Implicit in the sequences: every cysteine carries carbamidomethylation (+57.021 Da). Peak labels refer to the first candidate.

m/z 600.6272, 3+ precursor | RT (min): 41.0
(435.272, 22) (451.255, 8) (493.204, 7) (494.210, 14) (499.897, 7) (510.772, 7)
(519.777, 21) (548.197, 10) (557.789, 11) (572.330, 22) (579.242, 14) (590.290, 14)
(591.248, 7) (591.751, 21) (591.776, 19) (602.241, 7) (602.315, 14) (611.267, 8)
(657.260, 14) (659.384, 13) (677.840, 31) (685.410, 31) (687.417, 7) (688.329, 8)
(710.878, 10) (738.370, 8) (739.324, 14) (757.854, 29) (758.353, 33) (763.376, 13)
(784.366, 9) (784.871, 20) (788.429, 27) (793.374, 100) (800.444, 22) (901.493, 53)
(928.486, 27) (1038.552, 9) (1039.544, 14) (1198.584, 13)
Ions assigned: 435.272 = y3, 572.330 = y4, 685.410 = y5, 800.444 = y6, 901.493 = y7, 1038.552 = y8, 519.777 = y8++, 1198.584 = y9, 677.840 = y11++, 757.854 = y12++, 793.374 = y13++, 510.772 = y8-H2O++, 784.366 = y13-H2O++, 758.353 = y12++ M+1
Putative IDs:
* TIACGVCHTDLHFIR (very strong, 99%)
Modified residues: only the fixed ones | Formula: C77H122N24O22S2 | Error: -0.5 ppm | Explained intensity: 54% | Backbone bonds with an ion: 10 of 14

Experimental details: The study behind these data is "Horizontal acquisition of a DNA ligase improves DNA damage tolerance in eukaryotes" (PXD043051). Sample species: Adineta vaga. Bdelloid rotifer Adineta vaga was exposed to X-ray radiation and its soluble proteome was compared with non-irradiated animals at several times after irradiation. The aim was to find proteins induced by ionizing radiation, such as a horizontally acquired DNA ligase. Proteolysis was carried out with trypsin. Acquisition was done on timsTOF Pro.